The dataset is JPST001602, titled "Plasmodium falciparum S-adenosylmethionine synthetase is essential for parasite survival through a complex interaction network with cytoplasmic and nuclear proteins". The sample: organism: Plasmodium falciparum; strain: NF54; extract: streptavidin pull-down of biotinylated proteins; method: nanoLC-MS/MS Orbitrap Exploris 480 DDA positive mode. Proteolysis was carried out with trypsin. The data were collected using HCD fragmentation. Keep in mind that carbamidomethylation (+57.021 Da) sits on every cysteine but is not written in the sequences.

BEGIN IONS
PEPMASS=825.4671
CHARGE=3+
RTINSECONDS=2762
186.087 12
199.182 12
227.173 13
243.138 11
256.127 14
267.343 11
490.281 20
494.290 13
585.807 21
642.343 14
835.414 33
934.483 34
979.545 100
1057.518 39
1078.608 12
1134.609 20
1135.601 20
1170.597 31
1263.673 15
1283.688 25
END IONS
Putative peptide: KLNETNIDELLLVPTSSIFSLK
Confidence: highly likely, 90%
Other possibilities: none found
Cleavages seen: 7 of 21; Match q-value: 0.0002; Neutral mass: 2473.379 Da; Order not shown by the fragments: K1-E4, T5-E9, P14-I18, F19-K22
Peak identities: 494.29 y4+, 979.55 y9+, 490.28 y9++, 1078.61 y10+, 243.14 b4++, 1057.52 b9+, 1170.60 b10+, 585.81 b10++, 1283.69 b11+, 642.34 b11++, 227.17 int(LL)